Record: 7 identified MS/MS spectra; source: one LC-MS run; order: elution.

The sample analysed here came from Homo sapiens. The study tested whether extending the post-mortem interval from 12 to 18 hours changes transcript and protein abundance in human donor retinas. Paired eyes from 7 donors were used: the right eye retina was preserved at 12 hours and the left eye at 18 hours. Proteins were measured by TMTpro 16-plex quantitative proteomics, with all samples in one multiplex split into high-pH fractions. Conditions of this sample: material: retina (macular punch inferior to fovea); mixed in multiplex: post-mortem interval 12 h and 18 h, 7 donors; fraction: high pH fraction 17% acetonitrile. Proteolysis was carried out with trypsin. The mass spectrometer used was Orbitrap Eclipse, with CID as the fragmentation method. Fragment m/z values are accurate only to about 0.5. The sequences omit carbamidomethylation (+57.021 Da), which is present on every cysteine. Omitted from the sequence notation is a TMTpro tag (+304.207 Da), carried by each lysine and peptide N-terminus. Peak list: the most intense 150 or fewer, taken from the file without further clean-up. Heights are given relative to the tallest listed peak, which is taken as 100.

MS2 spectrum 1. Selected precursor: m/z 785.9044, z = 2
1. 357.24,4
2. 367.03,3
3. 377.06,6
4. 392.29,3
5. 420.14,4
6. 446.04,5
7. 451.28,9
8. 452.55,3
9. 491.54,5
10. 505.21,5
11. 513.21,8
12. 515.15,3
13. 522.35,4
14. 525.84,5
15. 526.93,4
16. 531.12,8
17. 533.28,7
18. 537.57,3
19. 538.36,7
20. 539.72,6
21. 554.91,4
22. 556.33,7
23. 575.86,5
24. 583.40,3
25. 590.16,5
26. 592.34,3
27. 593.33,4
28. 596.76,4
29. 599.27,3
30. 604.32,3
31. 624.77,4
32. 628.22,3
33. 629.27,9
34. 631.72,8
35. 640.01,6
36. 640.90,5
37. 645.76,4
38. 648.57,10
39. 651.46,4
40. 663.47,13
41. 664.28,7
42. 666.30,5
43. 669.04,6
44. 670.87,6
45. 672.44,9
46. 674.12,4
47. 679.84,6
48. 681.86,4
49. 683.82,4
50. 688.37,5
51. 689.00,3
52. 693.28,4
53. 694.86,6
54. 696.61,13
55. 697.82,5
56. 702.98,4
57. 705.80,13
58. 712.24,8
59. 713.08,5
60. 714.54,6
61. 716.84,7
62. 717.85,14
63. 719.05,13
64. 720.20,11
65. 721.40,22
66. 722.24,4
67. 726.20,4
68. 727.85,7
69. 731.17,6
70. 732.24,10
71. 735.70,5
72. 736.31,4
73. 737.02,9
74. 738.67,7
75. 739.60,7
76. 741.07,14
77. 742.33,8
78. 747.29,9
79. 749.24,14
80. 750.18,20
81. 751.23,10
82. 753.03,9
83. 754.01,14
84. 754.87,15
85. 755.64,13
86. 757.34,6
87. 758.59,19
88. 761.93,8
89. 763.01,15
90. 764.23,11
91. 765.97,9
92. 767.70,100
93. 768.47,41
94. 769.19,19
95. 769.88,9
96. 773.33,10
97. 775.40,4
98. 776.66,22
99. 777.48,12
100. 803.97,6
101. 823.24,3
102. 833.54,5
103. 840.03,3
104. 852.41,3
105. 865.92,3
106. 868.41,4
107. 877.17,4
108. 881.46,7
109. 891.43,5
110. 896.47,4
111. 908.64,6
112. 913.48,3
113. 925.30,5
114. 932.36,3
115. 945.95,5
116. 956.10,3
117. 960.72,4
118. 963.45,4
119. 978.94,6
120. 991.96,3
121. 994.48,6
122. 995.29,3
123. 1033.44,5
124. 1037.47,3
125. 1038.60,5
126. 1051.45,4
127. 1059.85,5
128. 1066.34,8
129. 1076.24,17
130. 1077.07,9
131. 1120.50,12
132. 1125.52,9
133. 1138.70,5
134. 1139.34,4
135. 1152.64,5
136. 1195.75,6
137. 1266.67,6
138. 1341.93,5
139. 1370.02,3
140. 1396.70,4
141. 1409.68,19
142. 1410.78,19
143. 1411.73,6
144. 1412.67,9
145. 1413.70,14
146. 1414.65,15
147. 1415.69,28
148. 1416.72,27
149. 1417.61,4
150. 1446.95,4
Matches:
1. NSSSSTIGSPSSR (probable, 95%)
Elemental formula: C56[13C]7H108N18[15N]2O26
Protein's organism: Homo sapiens
Neutral mass: 1569.794 Da
Annotation: 533.28 -> y5; 593.33 -> b3; 663.47 -> b4-NH3; 664.28 -> b4-NH3 isotope; 749.24 -> b5-H2O; 750.18 -> b5-NH3; 751.23 -> b5-NH3 isotope; 767.70 -> b5; 868.41 -> b6; 891.43 -> y9; 1038.60 -> b8; 1125.52 -> b9; 1152.64 -> y12; 1396.70 -> b12

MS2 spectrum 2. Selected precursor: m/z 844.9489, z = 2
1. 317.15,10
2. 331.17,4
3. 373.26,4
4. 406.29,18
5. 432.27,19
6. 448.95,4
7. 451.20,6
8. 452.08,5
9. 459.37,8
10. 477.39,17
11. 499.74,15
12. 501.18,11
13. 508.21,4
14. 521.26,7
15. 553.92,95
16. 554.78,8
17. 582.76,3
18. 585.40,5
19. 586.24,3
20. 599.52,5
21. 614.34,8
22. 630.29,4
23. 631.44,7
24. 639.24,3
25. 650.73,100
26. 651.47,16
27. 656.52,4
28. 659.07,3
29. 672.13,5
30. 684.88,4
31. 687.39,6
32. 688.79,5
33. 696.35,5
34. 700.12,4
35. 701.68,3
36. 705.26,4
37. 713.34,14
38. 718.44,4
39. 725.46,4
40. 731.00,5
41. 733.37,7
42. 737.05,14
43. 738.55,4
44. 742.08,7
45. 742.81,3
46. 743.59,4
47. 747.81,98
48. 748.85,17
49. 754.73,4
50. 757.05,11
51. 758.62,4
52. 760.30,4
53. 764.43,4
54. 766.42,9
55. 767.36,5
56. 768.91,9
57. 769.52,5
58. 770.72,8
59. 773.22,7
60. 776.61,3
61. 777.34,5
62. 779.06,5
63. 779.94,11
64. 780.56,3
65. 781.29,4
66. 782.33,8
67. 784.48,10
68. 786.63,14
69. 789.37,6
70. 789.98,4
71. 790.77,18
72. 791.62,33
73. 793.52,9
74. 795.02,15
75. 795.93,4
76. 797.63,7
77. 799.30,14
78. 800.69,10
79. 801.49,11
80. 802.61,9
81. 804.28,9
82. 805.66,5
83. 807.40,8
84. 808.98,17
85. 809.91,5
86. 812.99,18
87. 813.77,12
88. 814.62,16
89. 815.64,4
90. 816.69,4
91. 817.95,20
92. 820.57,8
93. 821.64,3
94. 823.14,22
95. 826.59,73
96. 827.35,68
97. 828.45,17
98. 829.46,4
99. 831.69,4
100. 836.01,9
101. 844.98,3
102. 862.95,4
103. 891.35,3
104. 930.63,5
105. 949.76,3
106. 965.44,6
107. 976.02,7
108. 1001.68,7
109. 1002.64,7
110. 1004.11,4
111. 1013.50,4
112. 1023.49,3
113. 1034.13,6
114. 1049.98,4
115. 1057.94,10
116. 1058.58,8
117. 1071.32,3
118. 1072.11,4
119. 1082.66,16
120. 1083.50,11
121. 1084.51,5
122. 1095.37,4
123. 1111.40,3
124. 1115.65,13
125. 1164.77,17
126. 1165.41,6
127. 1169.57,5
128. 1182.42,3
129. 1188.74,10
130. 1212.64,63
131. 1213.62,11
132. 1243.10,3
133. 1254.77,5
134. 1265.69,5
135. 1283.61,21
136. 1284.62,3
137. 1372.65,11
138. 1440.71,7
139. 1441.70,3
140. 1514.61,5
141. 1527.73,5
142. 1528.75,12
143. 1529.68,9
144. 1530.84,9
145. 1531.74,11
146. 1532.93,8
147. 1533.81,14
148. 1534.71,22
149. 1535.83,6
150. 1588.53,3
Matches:
1. TAPGPATTQAGDAAR (probable, 90%)
Elemental formula: C64[13C]7H118N20[15N]2O25
Protein's organism: Homo sapiens
Neutral mass: 1687.883 Da
Annotation: 317.15 -> y3; 406.29 -> b1; 432.27 -> y4; 459.37 -> b2-H2O; 477.39 -> b2; 631.44 -> b4; 789.37 -> y8; 836.01 -> precursor-H2O^2+; 1001.68 -> b8; 1058.58 -> y11; 1115.65 -> y12; 1212.64 -> y13; 1213.62 -> y13 isotope; 1265.69 -> y14-H2O; 1283.61 -> y14; 1284.62 -> y14 isotope; 1372.65 -> b12

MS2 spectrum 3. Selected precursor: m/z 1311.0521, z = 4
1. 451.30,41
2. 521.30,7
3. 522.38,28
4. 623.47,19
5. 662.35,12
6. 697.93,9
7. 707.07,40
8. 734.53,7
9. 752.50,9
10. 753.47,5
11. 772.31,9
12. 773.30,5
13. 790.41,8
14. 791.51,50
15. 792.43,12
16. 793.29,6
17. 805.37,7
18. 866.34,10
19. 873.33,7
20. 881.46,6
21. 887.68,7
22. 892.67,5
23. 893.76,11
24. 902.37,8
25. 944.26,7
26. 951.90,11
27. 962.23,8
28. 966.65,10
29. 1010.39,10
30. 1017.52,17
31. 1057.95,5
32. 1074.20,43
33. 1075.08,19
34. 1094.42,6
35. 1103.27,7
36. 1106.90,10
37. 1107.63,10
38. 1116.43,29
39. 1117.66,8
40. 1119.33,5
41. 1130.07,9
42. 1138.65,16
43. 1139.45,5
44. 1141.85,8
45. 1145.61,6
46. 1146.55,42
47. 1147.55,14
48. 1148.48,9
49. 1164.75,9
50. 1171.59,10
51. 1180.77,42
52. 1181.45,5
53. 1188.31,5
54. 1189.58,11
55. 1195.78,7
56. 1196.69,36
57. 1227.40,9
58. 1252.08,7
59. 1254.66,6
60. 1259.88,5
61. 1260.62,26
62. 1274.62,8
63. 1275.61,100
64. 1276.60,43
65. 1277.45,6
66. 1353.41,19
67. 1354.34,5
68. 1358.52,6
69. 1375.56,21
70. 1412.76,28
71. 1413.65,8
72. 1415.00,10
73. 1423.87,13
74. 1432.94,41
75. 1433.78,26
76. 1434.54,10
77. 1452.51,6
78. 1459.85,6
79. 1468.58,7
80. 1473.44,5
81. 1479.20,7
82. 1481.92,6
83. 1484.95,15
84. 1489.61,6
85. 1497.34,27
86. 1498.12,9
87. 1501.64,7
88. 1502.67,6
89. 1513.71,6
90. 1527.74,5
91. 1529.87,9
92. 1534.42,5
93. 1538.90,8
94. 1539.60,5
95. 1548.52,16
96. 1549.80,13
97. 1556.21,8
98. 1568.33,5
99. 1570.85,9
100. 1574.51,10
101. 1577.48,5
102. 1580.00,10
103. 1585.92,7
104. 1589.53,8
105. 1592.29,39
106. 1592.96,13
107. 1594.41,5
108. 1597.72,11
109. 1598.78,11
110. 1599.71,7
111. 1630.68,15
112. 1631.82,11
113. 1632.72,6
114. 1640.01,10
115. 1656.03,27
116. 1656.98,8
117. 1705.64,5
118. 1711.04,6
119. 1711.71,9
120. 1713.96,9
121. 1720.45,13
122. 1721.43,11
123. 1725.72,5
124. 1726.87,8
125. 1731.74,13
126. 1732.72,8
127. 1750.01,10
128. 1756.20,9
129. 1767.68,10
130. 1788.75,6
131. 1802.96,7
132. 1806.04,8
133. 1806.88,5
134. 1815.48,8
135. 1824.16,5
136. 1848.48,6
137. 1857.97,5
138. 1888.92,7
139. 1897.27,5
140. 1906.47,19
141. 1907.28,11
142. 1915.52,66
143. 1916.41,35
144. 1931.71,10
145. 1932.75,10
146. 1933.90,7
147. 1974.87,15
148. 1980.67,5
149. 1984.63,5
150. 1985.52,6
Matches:
1. VEEEPEEEPEETAEDTTEDTEQDEDEEM(+15.99)DVGTDEEEETAK (secure, 99%)
Elemental formula: C198[13C]14H324N44[15N]4O103S
Protein's organism: Homo sapiens
Neutral mass: 5240.179 Da
Annotation: 451.30 -> y1; 522.38 -> y2; 623.47 -> y3; 662.35 -> b3; 707.07 -> y10^2+; 734.53 -> y4-H2O; 752.50 -> y4; 753.47 -> y4 isotope; 791.51 -> b4; 792.43 -> b4 isotope; 881.46 -> y5; 951.90 -> y14^2+; 1017.52 -> b6; 1074.20 -> y16^2+; 1138.65 -> y17^2+; 1146.55 -> b7; 1147.55 -> b7 isotope; 1254.66 -> y8; 1275.61 -> b8; 1276.60 -> b8 isotope; 1375.56 -> y21^2+; 1412.76 -> y10; 1413.65 -> y10 isotope; 1432.94 -> y22^2+; 1497.34 -> y23^2+; 1501.64 -> b10; 1502.67 -> b10 isotope; 1630.68 -> b11; 1631.82 -> b11 isotope; 1656.03 -> y26^2+; 1720.45 -> y27^2+; 1725.72 -> b27-H2O^2+; 1731.74 -> b12; 1732.72 -> b12 isotope; 1756.20 -> y28^2+; 1802.96 -> b13; 1906.47 -> b30-H2O^2+; 1915.52 -> b30^2+

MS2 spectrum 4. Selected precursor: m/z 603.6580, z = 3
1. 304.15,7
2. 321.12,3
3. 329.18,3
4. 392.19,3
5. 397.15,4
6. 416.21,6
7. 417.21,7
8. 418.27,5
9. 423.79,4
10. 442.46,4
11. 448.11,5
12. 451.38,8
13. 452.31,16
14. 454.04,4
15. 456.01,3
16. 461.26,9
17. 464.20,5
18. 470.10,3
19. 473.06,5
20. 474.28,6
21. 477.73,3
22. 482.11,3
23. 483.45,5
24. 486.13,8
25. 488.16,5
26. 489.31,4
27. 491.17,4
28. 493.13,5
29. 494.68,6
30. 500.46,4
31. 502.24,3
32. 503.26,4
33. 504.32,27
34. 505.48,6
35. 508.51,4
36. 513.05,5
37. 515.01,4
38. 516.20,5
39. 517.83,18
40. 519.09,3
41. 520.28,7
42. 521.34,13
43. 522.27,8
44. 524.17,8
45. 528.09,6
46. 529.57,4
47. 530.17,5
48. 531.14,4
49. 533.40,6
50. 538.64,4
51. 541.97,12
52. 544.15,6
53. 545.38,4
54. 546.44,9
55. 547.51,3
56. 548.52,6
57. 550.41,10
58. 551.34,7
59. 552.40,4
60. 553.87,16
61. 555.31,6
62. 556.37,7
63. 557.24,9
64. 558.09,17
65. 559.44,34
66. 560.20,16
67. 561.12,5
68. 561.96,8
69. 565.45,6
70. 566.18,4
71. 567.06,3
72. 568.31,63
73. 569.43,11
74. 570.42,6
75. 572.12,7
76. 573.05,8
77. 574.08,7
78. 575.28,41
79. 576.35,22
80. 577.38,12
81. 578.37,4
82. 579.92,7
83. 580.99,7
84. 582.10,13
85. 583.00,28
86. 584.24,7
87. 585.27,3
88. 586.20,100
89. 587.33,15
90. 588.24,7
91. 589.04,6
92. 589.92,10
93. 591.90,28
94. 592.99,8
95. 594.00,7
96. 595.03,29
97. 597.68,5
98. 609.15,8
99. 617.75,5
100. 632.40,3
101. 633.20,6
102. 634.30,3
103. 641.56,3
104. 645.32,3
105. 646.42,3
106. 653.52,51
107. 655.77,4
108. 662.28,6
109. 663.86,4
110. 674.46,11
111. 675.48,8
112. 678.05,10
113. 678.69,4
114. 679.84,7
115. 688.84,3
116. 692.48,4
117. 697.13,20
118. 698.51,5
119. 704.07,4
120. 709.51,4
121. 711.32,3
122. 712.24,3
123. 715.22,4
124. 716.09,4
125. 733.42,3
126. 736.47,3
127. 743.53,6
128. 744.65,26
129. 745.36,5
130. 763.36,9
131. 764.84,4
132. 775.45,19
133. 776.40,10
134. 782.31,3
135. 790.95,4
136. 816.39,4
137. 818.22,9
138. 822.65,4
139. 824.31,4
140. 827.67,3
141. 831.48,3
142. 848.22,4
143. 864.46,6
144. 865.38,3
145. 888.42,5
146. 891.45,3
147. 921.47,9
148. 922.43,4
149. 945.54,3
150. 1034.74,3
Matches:
1. DVDETGITVASLER (probable, 90%)
Elemental formula: C70[13C]7H130N18[15N]2O29
Protein's organism: Homo sapiens
Neutral mass: 1807.952 Da
Annotation: 304.15 -> y2; 504.32 -> y4; 505.48 -> y4 isotope; 517.83 -> b7^2+; 557.24 -> y5-H2O; 559.44 -> b8-H2O^2+; 568.31 -> b8^2+; 575.28 -> y5; 653.52 -> b10^2+; 674.46 -> y6; 697.13 -> b11^2+; 744.65 -> b12-H2O^2+; 763.36 -> b4; 775.45 -> y7; 776.40 -> y7 isotope; 818.22 -> b13^2+; 864.46 -> b5; 865.38 -> b5 isotope; 921.47 -> b6; 922.43 -> b6 isotope; 945.54 -> y9

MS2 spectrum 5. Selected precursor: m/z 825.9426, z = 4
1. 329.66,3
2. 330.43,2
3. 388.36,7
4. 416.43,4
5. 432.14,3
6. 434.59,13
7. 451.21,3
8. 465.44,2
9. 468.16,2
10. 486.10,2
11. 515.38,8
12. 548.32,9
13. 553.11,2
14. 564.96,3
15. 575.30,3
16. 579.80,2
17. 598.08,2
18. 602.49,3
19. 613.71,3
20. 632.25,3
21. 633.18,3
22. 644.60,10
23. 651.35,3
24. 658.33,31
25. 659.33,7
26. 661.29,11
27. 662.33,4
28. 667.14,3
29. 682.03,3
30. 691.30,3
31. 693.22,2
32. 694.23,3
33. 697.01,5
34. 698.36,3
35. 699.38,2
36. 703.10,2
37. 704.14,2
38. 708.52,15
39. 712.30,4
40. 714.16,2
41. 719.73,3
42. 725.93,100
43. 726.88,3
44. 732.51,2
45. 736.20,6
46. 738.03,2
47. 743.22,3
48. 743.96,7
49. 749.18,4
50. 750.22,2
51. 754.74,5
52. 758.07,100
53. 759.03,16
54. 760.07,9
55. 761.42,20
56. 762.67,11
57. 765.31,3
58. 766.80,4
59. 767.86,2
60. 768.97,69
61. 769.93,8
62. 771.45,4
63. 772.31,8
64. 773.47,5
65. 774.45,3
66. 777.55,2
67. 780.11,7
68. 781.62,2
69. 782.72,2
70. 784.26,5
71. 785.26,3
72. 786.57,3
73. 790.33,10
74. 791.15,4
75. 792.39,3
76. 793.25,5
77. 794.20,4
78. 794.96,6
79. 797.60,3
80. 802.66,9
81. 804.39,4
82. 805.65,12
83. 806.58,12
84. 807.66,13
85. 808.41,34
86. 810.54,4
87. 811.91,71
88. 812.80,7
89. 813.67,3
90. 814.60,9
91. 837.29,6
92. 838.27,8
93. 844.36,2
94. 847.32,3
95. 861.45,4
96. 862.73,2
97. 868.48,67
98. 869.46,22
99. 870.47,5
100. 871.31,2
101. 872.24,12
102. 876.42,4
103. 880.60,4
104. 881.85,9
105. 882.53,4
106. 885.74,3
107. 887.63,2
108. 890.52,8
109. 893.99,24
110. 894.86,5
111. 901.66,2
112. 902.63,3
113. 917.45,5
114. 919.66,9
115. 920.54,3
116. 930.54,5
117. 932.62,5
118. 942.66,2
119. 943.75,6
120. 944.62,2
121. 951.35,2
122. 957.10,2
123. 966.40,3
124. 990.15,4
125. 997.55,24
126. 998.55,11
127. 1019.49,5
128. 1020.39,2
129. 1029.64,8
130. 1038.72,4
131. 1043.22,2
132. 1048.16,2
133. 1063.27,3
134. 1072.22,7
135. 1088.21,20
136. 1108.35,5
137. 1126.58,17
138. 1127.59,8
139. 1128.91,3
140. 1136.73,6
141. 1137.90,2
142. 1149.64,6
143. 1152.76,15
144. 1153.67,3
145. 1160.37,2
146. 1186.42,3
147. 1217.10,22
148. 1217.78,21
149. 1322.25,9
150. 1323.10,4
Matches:
1. EPTQAVVEEQVLDKEEPLPEEQR (secure, 99%)
Elemental formula: C131[13C]14H236N32[15N]4O50
Protein's organism: Homo sapiens
Neutral mass: 3299.741 Da
Annotation: 515.38 -> b7^2+; 644.60 -> b9^2+; 658.33 -> y5; 659.33 -> y5 isotope; 708.52 -> b10^2+; 758.07 -> b11^2+; 771.45 -> y6; 805.65 -> b12-H2O^2+; 814.60 -> b12^2+; 868.48 -> y7; 869.46 -> y7 isotope; 872.24 -> b13^2+; 890.52 -> y20^3+; 893.99 -> y12^2+; 930.54 -> b6; 997.55 -> y8; 998.55 -> y8 isotope; 1029.64 -> b7; 1088.21 -> b14^2+; 1126.58 -> y9; 1127.59 -> y9 isotope; 1152.76 -> b15^2+; 1217.10 -> b16^2+; 1322.25 -> b18^2+

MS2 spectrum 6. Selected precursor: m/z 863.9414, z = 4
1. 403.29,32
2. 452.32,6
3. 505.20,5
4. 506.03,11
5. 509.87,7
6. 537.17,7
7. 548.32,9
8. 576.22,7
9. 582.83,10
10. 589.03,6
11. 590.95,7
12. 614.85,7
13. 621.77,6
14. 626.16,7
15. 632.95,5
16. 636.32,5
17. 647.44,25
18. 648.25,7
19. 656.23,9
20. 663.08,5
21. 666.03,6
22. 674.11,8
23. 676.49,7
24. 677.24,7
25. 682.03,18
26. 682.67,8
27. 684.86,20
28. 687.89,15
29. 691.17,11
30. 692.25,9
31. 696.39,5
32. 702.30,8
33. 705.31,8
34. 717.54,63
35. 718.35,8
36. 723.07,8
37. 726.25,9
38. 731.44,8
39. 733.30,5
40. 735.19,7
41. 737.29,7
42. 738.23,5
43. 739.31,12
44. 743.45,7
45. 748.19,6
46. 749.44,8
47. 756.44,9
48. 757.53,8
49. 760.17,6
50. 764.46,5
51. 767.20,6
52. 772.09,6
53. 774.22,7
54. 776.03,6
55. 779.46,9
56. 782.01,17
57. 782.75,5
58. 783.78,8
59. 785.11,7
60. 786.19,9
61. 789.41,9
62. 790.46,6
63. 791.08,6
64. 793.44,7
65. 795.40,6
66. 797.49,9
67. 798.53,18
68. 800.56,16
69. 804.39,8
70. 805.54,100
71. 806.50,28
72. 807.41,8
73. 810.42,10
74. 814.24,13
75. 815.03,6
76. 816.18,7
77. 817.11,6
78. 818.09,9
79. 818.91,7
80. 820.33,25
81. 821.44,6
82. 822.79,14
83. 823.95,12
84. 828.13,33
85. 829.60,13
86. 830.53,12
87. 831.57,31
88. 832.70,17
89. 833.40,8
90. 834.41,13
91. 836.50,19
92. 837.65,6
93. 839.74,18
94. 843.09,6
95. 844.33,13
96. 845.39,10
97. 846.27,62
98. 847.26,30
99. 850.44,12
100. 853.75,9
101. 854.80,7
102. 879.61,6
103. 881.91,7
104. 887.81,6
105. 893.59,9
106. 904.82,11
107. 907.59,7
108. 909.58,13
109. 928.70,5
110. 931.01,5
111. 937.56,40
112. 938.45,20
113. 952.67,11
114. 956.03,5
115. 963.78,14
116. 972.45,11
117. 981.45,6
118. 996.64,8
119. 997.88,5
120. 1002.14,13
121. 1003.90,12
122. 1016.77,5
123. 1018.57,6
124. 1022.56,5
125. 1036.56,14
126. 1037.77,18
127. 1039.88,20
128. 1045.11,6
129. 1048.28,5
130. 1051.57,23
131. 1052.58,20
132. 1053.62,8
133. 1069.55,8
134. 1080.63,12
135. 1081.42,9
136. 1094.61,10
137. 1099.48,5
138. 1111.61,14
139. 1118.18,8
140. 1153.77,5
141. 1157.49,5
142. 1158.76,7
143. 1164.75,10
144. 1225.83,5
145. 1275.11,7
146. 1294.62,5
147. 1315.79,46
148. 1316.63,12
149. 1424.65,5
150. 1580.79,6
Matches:
1. IGTETTEGAESAQPEAEELEATVPQEK (probable, 90%)
Elemental formula: C134[13C]14H240N32[15N]4O57
Protein's organism: Homo sapiens
Neutral mass: 3451.736 Da
Annotation: 403.29 -> y4^2+; 548.32 -> a3; 705.31 -> b4; 805.54 -> y4; 907.59 -> b6; 937.56 -> y14^2+; 1018.57 -> b7-H2O; 1036.56 -> b7; 1080.63 -> y17^2+; 1164.75 -> b9

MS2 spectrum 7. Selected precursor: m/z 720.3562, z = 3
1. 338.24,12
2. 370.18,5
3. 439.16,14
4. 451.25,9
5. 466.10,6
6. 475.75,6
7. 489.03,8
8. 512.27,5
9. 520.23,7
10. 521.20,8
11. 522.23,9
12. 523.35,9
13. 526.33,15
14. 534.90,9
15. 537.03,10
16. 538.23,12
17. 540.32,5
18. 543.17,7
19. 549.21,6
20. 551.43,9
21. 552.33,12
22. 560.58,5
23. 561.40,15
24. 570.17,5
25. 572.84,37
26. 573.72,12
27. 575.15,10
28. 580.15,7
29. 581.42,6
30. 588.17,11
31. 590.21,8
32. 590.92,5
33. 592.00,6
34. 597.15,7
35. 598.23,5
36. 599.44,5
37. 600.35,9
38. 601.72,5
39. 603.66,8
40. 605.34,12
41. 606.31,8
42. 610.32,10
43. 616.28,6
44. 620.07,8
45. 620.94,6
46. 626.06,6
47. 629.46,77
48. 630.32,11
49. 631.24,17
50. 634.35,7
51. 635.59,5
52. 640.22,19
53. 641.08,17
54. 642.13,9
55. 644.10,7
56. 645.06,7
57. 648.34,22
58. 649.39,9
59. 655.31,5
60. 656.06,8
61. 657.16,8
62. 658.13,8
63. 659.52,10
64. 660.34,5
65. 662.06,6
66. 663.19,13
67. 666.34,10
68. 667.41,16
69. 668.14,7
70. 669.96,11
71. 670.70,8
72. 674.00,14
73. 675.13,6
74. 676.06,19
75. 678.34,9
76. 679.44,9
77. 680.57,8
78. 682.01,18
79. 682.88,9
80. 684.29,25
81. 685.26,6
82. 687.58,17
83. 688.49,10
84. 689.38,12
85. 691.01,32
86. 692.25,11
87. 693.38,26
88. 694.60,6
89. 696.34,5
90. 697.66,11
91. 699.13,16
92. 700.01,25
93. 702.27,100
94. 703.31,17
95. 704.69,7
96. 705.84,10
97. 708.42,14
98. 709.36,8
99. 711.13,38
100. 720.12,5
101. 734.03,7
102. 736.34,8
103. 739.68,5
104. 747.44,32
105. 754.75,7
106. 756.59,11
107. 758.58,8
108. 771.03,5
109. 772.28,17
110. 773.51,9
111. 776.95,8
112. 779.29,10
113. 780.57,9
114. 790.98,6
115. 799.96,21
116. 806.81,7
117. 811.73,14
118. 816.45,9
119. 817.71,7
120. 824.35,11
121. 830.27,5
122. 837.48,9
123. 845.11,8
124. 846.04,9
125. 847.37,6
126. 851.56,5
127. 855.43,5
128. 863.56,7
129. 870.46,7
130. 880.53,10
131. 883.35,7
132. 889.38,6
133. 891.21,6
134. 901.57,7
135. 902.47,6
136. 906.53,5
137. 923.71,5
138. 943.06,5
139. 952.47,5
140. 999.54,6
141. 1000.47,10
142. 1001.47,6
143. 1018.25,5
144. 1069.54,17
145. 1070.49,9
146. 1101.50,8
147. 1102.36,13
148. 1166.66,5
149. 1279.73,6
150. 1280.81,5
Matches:
1. IEFEEVDITMSEEQR (probable, 90%)
Elemental formula: C86[13C]7H148N20[15N]2O34S
Protein's organism: Homo sapiens
Neutral mass: 2158.047 Da
Annotation: 561.40 -> y4; 648.34 -> y5; 649.39 -> y5 isotope; 666.34 -> a3; 691.01 -> b9^2+; 747.44 -> b10-H2O^2+; 756.59 -> b10^2+; 779.29 -> y6; 799.96 -> b11^2+; 880.53 -> y7; 952.47 -> b5; 1166.66 -> b7; 1279.73 -> b8; 1280.81 -> b8 isotope